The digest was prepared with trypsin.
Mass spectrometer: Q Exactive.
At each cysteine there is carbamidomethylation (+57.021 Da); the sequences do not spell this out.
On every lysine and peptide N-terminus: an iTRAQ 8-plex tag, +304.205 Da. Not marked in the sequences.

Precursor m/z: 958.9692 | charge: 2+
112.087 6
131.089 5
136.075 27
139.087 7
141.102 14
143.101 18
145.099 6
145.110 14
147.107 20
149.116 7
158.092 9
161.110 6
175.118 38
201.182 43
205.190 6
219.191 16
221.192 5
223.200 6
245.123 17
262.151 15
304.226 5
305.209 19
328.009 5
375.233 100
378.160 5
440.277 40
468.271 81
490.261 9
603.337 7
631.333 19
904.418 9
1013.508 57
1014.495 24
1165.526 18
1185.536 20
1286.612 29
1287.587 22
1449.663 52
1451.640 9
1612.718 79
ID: YYTGDFNYVDISR (prob. 99%)
Molecular formula: C81[13C]7H125N20[15N]O27; Mass error: -1.1 ppm; Share of listed intensity explained: 64%; Backbone bonds with an ion: 9 of 12; Order not shown by the fragments: G4-D5, F6-N7, Y8-V9
Matched peaks: 375.233 y3, 468.271 b1, 1013.508 y8, 1449.663 y12, 440.277 a1, 175.118 y1, 1286.612 y11, 136.075 Y immonium, 1185.536 y10, 631.333 b2, 305.209 cleaved tag, 1165.526 b7, 245.123 y2-NH3, 262.151 y2, 904.418 b5, 490.261 y4, 158.092 y1-NH3, 603.337 a2, 112.087 R-NH3 immonium